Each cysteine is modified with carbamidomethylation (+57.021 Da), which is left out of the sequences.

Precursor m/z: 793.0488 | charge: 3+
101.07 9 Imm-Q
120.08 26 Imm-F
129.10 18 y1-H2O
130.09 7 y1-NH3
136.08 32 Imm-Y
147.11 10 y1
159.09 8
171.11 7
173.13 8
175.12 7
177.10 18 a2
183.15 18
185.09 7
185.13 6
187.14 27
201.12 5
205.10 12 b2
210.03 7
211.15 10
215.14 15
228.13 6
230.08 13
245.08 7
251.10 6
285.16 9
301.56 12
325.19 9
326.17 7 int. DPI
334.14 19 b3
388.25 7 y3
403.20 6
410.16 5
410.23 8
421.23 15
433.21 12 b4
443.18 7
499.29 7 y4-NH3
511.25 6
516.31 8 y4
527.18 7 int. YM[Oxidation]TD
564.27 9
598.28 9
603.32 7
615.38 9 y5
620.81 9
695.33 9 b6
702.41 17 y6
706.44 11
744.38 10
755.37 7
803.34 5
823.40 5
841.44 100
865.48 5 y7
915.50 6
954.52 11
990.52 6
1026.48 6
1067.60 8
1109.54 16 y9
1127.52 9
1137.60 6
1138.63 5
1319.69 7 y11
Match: GFEVVYM[Oxidation]TDPIDEYSVQQLK 99%
Mods: oxidation on M7; Intensity explained: 36%; Backbone bonds with an ion: 12 of 19; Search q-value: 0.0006; Observed mass: 2376.125 Da; Residues the ladder does not order: G1-F2, V5-Y6, M7-D9, P10-I11, D12-E13, Q18-L19

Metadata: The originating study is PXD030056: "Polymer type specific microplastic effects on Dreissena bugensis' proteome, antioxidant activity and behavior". The sample analysed here came from Dreissena rostriformis bugensis. Proteins were proteolysed with trypsin. Instrument: Q Exactive HF-X.